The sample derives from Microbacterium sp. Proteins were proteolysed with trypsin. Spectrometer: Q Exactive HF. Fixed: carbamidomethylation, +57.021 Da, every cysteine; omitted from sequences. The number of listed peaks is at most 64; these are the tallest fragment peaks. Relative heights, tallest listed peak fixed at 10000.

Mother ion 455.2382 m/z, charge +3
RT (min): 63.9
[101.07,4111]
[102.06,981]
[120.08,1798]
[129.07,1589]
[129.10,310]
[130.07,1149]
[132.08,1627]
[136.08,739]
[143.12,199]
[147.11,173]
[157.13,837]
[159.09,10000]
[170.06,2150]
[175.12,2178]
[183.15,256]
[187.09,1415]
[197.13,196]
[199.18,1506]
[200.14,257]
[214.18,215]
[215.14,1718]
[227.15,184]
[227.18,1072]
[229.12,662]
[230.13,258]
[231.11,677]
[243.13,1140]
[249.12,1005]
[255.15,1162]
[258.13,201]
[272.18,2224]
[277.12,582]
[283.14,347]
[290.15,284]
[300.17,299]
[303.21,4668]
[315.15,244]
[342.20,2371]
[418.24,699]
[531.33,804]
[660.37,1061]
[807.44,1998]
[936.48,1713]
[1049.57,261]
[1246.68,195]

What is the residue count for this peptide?
The peptide is 11 residues long.

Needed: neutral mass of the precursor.
1362.693 Da, which is the difference m/z − 1.00728 multiplied by 3.

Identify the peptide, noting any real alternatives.
GAWLEFEIDKR - firm

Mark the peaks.
175.12	y1
303.21	y2
418.24	y3
531.33	y4
660.37	y5
807.44	y6
936.48	y7
1049.57	y8
129.07	b2
315.15	b3
101.07	a2
215.14	int. LE-CO
229.12	int. ID
243.13	int. LE
249.12	int. EF-CO
272.18	int. WL-CO
277.12	int. EF
300.17	int. WL
102.06	Imm-E
120.08	Imm-F
159.09	Imm-W

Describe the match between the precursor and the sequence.
A theoretical m/z of 455.2383 puts the error at -0.3 ppm.